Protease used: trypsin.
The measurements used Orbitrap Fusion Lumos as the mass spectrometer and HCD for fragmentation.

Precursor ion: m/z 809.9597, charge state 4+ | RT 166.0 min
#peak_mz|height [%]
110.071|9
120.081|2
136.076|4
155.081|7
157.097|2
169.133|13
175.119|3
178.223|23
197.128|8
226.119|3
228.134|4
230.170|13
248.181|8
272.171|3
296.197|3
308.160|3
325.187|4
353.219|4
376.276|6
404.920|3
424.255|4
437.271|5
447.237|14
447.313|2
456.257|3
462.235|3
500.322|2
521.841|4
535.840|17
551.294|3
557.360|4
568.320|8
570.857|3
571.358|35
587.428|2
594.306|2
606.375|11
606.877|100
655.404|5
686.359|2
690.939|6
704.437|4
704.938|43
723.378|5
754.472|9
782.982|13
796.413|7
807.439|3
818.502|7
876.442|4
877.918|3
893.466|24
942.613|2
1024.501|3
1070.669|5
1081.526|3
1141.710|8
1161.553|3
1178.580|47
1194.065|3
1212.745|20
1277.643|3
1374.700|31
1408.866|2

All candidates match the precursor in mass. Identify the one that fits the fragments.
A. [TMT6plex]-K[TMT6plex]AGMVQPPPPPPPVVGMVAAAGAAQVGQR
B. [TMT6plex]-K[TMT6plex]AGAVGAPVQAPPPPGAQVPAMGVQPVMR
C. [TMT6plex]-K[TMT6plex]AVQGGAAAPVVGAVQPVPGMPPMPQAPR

C - [TMT6plex]-K[TMT6plex]AVQGGAAAPVVGAVQPVPGMPPMPQAPR.

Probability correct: 99%
Fragment annotation: 606.877 = b(9) 2+, 1178.580 = y(11), 704.938 = b(11) 2+, 571.358 = b(8) 2+, 1374.700 = y(13), 893.466 = y(8), 1212.745 = b(9), 535.840 = b(7) 2+, 447.237 = y(8) 2+, 169.133 = int(PV-CO), 782.982 = b(13) 2+, 230.170 = intact tag, 754.472 = b(12) 2+, 197.128 = int(PV), 1141.710 = b(8), 568.320 = y(5), 818.502 = b(14) 2+, 796.413 = y(7), 155.081 = int(PG), 655.404 = b(10) 2+, 1070.669 = b(7), 325.187 = int(VQP), 876.442 = y(8)-NH3, 228.134 = int(VQ), 424.255 = int(VQPV), 353.219 = int(PVVG), 296.197 = int(PVV), 1081.526 = y(10), 175.119 = y(1), 226.119 = int(QP), 1161.553 = y(11)-NH3, 1277.643 = y(12), 272.171 = y(2), 1024.501 = y(9), 551.294 = y(5)-NH3, 157.097 = int(VG), 587.428 = b(1), 500.322 = b(6) 2+, 942.613 = b(5), 1408.866 = b(11)